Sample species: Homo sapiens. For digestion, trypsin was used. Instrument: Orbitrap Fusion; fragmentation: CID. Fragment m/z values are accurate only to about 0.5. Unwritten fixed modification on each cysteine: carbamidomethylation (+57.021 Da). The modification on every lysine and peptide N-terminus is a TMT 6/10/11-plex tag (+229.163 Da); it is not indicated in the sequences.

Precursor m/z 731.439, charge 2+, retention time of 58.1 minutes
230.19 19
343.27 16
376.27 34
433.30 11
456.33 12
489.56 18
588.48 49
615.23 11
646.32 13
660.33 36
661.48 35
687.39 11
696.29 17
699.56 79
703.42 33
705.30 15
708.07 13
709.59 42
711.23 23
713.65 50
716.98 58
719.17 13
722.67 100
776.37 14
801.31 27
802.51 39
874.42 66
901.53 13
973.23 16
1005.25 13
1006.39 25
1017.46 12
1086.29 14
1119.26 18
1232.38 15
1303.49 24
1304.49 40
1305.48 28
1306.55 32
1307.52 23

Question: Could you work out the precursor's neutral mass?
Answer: Result 1460.863 Da; calc: (m/z − 1.00728) × 2.

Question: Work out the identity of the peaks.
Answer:
ion	m/z
y(4)-H2O²⁺	343.27
y(1)	376.27
y(3)	588.48
b(4)	646.32
y(4)	703.42
precursor-H2O²⁺	722.67
b(6)	874.42
y(7)	1017.46

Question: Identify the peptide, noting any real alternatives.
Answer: TNSNLDVLK (very strong, 99%)

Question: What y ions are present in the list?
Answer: y1, y3, y4 and y7.